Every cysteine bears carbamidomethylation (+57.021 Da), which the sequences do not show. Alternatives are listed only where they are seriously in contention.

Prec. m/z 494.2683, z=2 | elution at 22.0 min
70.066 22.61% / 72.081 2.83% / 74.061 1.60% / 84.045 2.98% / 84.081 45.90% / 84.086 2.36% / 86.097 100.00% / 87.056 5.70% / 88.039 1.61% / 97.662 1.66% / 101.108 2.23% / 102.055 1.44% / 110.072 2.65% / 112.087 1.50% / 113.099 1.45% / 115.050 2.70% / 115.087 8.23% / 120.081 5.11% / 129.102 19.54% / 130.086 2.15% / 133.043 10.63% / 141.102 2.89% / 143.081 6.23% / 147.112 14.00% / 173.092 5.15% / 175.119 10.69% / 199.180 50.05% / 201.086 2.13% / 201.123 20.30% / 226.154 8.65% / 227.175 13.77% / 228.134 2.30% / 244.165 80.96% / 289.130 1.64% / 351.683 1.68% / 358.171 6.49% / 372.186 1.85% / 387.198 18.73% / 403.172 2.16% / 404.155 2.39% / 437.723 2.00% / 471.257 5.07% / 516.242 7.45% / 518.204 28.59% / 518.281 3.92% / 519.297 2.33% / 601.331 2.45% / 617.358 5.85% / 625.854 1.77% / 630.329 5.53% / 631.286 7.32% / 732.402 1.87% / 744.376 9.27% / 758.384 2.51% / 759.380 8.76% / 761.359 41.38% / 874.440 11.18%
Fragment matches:
mz,ion
147.11,y1 +K
244.17,y2 +P
601.33,y4 +K[GG]D
761.36,y5 +C
874.44,y6 +L
437.72,y6++
227.18,b2 +LL
744.38,b5 +CK[GG]D
129.10,y1-H2O
130.09,y1-NH3
226.15,y2-H2O
199.18,a2
358.17,internal-K[GG]D
403.17,internal-CK[GG]
518.20,internal-CK[GG]D
631.29,internal-LCK[GG]D
70.07,immonium P
84.08,immonium K-NH3
86.10,immonium L/I
88.04,immonium D
101.11,immonium K
133.04,immonium C(cam)
Top candidate: LLCK[GG]DPK
Certainty: almost certain
Modified residues: a diglycine remnant of ubiquitin on K4 | Calculated mass: 986.5219 Da | Precursor mass error: +0.1 ppm | Explained intensity: 75% | Bond coverage: 5 of 6 | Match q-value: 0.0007 | Protein: Ribosomal protein S6 kinase alpha-4 (Rps6ka4, Q9Z2B9) | Organism: Mus musculus | Order not shown by the fragments: K4-D5

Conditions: Species of origin: Mus musculus. Conditions of this sample: material: macrophages; treatment: lipopolysaccharide; extract: K-ε-GG ubiquitin remnant peptide enrichment. The proteins had been digested by trypsin. Acquired on Q Exactive with HCD.